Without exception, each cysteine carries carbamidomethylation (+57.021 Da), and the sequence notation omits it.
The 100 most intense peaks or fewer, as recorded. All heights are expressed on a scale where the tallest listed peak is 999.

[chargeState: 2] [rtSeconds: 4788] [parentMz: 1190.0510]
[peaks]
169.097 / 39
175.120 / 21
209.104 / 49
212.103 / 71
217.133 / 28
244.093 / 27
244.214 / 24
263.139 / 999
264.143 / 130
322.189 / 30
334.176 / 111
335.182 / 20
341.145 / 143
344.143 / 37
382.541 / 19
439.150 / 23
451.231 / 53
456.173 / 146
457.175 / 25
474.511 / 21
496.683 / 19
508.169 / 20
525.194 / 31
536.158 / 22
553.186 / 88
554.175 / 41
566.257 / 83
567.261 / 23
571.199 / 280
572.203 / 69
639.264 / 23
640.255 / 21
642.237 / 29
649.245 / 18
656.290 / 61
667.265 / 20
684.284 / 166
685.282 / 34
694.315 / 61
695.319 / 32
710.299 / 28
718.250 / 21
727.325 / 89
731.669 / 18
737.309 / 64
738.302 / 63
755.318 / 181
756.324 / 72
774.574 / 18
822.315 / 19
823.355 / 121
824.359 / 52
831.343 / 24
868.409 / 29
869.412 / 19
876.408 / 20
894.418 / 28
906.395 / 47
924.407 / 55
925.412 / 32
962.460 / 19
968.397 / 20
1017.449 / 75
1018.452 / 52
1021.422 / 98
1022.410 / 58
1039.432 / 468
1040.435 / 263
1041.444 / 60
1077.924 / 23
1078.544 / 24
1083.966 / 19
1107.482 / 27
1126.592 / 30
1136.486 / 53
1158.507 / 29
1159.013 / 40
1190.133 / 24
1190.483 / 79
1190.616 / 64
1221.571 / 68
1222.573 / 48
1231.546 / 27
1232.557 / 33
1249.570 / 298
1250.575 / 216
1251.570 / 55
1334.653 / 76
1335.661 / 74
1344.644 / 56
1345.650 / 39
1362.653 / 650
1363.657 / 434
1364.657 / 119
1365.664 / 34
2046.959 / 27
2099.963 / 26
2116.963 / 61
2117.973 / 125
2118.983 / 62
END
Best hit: AHLEDQETDPLLPNEDDLAPF - firm
Molecular formula: C104H155N25O39 | Monoisotopic mass: 2378.0914 Da | Mass error: -1.7 ppm | Explained intensity: 79% | From protein: Tetraspanin family protein (EHI_016390, C4M3W1) | Residues the ladder does not order: A1-H2, P13-L18, P20-F21
Fragment matches: y2 = 263.139, b12 = 1362.653, b9 = 1039.432, b12 M+1 = 1363.657, b11 = 1249.570, int. PNEDD = 571.199, b9 M+1 = 1040.435, b11 M+1 = 1250.575, int. PNEDDL = 684.284, int. PNED = 456.173, int. PNE = 341.145, y2 M+1 = 264.143, b19 M+1 = 2117.973, b7 = 823.355, b12 M+2 = 1364.657, y3 = 334.176, b9-H2O = 1021.422, b5 = 566.257, a12 = 1334.653, y9 = 1017.449, a12 M+1 = 1335.661, int. PN = 212.103, int. PNEDD M+1 = 572.203, a11 = 1221.571, b19 M+2 = 2118.983, b6 = 694.315, b19 = 2116.963, b9 M+2 = 1041.444, b9-NH3 = 1022.410, b12-H2O = 1344.644, b8 = 924.407, b11 M+2 = 1251.570, b10 = 1136.486, b4 = 451.231, y9 M+1 = 1018.452, b7 M+1 = 824.359, b2 = 209.104, a11 M+1 = 1222.573, b8-H2O = 906.395, b12-H2O M+1 = 1345.650, int. AP = 169.097, int. DDL = 344.143, b12 M+3 = 1365.664, int. PNEDDL M+1 = 685.282, b6 M+1 = 695.319, b8 M+1 = 925.412, b3 = 322.189, int. DQ = 244.093, int. PNED M+1 = 457.175, b5 M+1 = 567.261, y3 M+1 = 335.182

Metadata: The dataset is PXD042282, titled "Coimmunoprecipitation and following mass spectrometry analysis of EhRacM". The sample under study is from Entamoeba histolytica HM-1:IMSS. Sample details: strain: HM-1:IMSS; material: trophozoites; genotype: HA-EhRacM overexpression; treatment: DSP crosslinking; medium: BIS medium; extract: anti-HA co-immunoprecipitation eluate. The enzyme used for digestion was trypsin. Instrument for these spectra: Orbitrap Fusion Lumos.